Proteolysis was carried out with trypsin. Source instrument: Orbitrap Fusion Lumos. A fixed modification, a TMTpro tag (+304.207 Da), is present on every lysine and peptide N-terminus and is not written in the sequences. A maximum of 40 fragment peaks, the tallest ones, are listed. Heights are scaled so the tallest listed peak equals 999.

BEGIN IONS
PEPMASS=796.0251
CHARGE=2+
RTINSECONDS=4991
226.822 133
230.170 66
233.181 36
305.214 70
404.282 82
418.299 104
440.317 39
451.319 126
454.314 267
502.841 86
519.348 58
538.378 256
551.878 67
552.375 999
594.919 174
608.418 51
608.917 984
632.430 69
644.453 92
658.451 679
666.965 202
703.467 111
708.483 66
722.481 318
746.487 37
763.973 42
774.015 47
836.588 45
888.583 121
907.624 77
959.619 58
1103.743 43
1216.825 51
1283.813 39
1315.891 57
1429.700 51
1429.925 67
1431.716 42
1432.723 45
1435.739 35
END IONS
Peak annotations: 451.319: y1+ +K; 888.583: y5+; 959.619: y6+ +A; 418.299: b1+ +L; 519.348: b2+ +T; 632.430: b3+ +I; 703.467: b4+ +A; 305.214: whole tag
Top hit: LTIAPNLLK [very likely]
Modifications: only the fixed ones
Formula: C62[13C]14H133N13[15N]4O18
Theoretical neutral mass: 1590.0366 Da
Error: -0.6 ppm
Residues the ladder does not order: P5-L8